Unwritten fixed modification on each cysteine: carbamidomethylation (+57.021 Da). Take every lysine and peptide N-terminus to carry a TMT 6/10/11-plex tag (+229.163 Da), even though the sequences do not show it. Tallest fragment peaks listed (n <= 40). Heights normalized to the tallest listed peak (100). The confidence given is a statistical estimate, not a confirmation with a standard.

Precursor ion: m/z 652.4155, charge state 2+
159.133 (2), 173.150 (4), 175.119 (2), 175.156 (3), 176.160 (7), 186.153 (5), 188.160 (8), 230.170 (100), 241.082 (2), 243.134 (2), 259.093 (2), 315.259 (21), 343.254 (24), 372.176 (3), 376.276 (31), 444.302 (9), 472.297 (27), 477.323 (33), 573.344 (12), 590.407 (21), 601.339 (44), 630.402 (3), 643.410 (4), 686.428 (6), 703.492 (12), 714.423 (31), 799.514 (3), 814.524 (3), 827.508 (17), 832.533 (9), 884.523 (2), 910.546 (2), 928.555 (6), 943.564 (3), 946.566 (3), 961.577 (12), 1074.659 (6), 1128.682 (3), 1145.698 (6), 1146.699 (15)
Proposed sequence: unknown

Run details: In terms of species, the sample is from Mus musculus. Recorded for this sample: strain: C57BL/6 background; material: tibialis anterior muscle; health: mixed: healthy and Duchenne muscular dystrophy models; time: 80 weeks of age; multiplexed genotypes: wild type, mdx, mdx52 (3 mice each); fraction: IEF fraction 47. Enzyme: trypsin. Instrument used: Q Exactive. Fragmentation used: HCD.